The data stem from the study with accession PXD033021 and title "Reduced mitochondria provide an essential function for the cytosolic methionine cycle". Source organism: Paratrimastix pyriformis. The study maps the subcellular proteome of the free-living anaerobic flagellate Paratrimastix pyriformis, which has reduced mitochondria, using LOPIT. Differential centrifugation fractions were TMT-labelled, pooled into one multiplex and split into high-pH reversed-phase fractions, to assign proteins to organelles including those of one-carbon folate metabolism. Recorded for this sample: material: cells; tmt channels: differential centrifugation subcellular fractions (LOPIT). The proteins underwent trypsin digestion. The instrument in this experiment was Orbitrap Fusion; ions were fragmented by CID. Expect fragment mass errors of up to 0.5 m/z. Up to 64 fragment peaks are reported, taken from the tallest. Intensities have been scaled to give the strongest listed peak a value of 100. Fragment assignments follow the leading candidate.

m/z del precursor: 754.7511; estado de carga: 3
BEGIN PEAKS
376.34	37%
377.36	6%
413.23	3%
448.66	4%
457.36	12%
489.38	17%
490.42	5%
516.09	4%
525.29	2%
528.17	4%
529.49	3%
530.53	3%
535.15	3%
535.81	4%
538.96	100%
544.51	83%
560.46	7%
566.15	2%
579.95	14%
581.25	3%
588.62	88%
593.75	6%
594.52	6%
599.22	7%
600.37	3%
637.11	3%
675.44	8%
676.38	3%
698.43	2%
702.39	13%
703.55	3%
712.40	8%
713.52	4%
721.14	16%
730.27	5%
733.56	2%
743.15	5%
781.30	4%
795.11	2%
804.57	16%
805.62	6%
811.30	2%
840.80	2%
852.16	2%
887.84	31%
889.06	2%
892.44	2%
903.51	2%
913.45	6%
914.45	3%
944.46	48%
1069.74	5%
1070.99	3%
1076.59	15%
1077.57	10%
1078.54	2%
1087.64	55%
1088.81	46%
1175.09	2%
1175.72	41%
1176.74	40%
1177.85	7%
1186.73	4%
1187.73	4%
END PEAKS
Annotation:
mz,ion
376.34,y1+ +K[TMT6plex]
489.38,y2+ +L
560.46,y3+ +A
804.57,y5+ +ED
903.51,y6+ +V
1087.64,y8+ +PS
544.51,y8++
1186.73,y9+ +V
702.39,b5+
913.45,b7+ +PN
457.36,b7++
1076.59,b8+ +Y
538.96,b8++
1175.72,b9+ +V
588.62,b9++
887.84,b15++
944.46,b16++ +L
721.14,b12-H2O++
377.36,y1+ 13C
490.42,y2+ 13C
703.55,b5+ 13C
805.62,y5+ 13C
914.45,b7+ 13C
1077.57,b8+ 13C
1088.81,y8+ 13C
First choice: [TMT6plex]-TIGSNPNYVPSVEDALK[TMT6plex]
ID confidence: firm
Mods: a TMT 6/10/11-plex tag on the N-terminus and a TMT 6/10/11-plex tag on K17 | Molecular formula: C95[13C]8H166N22[15N]2O32 | Explained intensity: 78% | Backbone bonds with an ion: 9 of 16 | Protein's organism: Paratrimastix pyriformis